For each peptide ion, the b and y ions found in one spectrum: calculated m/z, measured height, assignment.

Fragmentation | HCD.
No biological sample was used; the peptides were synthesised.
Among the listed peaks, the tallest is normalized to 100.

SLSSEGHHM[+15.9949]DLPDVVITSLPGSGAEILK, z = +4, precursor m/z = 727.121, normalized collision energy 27
147.11|2 = y1;
201.12|3 = b2;
436.25|42 = y9++;
492.79|2 = y10++;
507.89|1 = b14+++;
540.92|4 = b15+++;
578.61|6 = b16+++;
605.76|2 = b11++;
612.29|9 = b17+++;
630.38|3 = y6;
711.80|11 = b13++;
717.41|3 = y7;
761.34|43 = b14++;
774.44|8 = y8;
810.87|95 = b15++;
867.41|24 = b16++;
871.49|100 = y9;
902.45|1 = y26+++;
917.94|2 = b17++;
961.45|4 = b18++;
984.57|3 = y10;
1017.99|1 = b19++;
1071.60|3 = y11;
1172.65|3 = y12;
1210.52|3 = b11

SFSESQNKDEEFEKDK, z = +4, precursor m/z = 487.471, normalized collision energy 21
235.11|11 = b2;
333.68|1 = y5++;
462.72|1 = y7++;
499.57|4 = y12+++;
542.58|3 = y13+++;
571.59|100 = y14+++;
620.61|5 = y15+++;
666.35|1 = y5;
748.85|9 = y12++

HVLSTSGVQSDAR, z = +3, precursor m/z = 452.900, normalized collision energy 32
175.12|16 = y1;
237.13|34 = b2;
246.16|100 = y2;
288.64|2 = y5++;
338.17|1 = y6++;
350.22|14 = b3;
361.18|13 = y3;
437.25|9 = b4;
448.22|44 = y4;
538.30|3 = b5;
576.27|88 = y5;
625.33|3 = b6;
675.34|6 = y6;
682.35|45 = b7;
732.36|9 = y7;
781.42|7 = b8;
819.40|2 = y8

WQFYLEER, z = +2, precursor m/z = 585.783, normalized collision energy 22
175.12|2 = y1;
304.16|8 = y2;
315.15|61 = b2;
433.20|7 = y3;
462.21|10 = b3;
492.74|3 = y7++;
546.29|10 = y4;
625.28|2 = b4;
709.35|23 = y5;
856.42|100 = y6;
984.48|10 = y7

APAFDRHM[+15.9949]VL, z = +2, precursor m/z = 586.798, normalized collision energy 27
169.10|20 = b2;
231.17|3 = y2;
240.13|13 = b3;
378.21|7 = y3;
387.20|3 = b4;
398.20|7 = b7++;
467.23|7 = y7++;
471.72|78 = b8++;
502.23|7 = b5;
502.75|12 = y8++;
515.26|3 = y4;
521.25|63 = b9++;
551.28|100 = y9++;
658.33|7 = b6;
671.37|12 = y5;
786.39|15 = y6;
795.39|15 = b7;
933.46|27 = y7;
942.43|7 = b8;
1004.50|45 = y8;
1101.55|3 = y9